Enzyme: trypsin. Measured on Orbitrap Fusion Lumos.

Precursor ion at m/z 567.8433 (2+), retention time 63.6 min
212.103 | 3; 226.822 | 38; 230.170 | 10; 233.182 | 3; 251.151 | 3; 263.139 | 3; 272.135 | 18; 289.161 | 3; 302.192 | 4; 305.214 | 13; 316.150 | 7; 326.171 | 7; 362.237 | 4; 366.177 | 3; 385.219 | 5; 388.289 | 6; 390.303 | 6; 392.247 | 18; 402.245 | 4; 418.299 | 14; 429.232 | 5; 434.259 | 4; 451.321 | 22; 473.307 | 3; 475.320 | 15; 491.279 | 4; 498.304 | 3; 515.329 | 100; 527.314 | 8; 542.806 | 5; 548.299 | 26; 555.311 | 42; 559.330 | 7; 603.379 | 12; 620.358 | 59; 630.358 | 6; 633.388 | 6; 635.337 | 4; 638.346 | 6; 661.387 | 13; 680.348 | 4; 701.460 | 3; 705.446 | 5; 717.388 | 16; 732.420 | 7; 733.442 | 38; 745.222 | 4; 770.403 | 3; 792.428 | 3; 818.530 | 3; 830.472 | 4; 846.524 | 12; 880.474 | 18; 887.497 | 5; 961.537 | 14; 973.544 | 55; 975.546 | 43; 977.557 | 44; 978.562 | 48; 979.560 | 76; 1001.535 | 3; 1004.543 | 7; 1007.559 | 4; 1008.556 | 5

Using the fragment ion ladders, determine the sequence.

The 2+ precursor at m/z 567.8433 corresponds to a neutral mass of 1133.672 Da.

y series, C-terminal residue first, counted from water plus a proton (19.018):
y2 289.161: +270.143 = tentatively N + R, order unknown
y3 402.245: +113.084 = L/I
y4 515.329: +113.084 = L/I
y5 630.358: +115.029 = D
y6 717.388: +87.030 = S
Step from the last y ion to MH+: 417.29 = L/I with the terminal +304.21

The b series goes from the N-terminus, and its starting value is a proton (1.007):
b1 418.299: +417.292 = L/I with the terminal +304.21
b3 620.358: +202.059 = tentatively A + M, or D + S, order unknown
b4 733.442: +113.084 = L/I
b5 846.524: +113.082 = L/I
Last b -> MH+ - H2O (whole peptide): 270.14 = tentatively N + R, order unknown

These steps get as far as (+304.21)-LSDLL(270.143 Da), leaving the gaps open. Leu and Ile weigh the same, so both are written L.

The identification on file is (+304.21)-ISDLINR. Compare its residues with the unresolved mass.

NR weighs 270.144, for the gap of 270.143.
Its calculated mass is 1133.673 Da, and the precursor gives 1133.672.

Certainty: 95%
Assignments: {"y2 +NR": 289.161, "y3 +I": 402.245, "y4 +L": 515.329, "y5 +D": 630.358, "y6 +S": 717.388, "b1 +(+304.21)-I": 418.299, "b3 +SD": 620.358, "b4 +L": 733.442, "b5 +I": 846.524, "y2-NH3": 272.135, "y3-NH3": 385.219, "y4-NH3": 498.304, "a1": 390.303, "a4": 705.446, "a5": 818.530, "p-NH3++": 559.330, "int SDL": 316.150, "int SDLI": 429.232, "whole tag": 305.214}